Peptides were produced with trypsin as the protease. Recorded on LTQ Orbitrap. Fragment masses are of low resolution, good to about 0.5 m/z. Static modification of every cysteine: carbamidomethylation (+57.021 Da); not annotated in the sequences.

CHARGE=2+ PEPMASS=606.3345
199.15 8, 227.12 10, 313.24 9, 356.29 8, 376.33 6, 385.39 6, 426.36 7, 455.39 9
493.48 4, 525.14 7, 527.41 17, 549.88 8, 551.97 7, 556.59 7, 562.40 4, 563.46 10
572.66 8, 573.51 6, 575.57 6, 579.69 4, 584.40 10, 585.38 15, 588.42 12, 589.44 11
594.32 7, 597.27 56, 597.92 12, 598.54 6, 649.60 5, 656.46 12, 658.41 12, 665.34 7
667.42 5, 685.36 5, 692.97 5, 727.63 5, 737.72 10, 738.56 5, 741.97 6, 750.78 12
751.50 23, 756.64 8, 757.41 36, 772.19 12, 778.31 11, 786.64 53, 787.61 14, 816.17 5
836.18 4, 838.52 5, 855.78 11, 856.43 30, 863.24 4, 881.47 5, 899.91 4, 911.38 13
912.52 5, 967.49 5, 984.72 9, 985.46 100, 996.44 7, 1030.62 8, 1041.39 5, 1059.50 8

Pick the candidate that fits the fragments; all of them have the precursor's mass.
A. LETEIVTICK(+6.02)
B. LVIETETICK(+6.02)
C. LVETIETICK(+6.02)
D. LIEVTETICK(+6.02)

Candidate D: LIEVTETICK(+6.02). The matched b and y ions number 8 for A, 12 for B, 11 for C and 17 for D.

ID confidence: very strong
Identified fragments:
y8	985.46
parent-H2O(2+)	597.27
b7	786.64
y6	757.41
y7	856.43
y4	527.41
b7 M+1	787.61
y5	656.46
b2	227.12
b4	455.39
y2	313.24
b9	1059.50
b3	356.29
a2	199.15
y9(2+)	549.88
b5	556.59
y3	426.36
b6	685.36
b6-H2O	667.42
b8-H2O	881.47
y8-H2O	967.49
y7-H2O	838.52
y8(2+)	493.48